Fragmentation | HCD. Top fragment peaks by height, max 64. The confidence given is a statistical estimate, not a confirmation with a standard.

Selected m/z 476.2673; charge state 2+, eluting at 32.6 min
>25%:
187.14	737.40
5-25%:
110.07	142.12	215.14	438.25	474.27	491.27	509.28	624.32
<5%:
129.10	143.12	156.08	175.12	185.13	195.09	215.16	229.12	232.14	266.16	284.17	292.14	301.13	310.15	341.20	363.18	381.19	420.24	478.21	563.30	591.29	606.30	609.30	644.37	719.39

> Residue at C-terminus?
It is lysine (K).

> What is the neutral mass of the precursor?
950.520 Da, found by subtracting 1.00728 from the m/z and multiplying the difference by 2.

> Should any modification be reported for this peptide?
No, none.

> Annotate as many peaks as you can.
110.07,imm H
129.10,y1-H2O
187.14,a2
195.09,internal-GH
215.14,b2
229.12,internal-LD
266.16,y2-H2O
284.17,y2
292.14,internal-PGH
341.20,y3
363.18,internal-APGH
420.24,y4-H2O
438.25,y4
509.28,y5
606.30,y6-H2O
624.32,y6
737.40,y7

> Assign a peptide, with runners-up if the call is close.
TILDAPGHK (prob. 99%)

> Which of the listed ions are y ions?
y2, y3, y4, y5, y6 and y7.

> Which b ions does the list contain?
b2.

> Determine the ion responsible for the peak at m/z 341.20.
The peak at m/z 341.20 is assigned to y3, which represents the last 3 residues (GHK), charge 1+.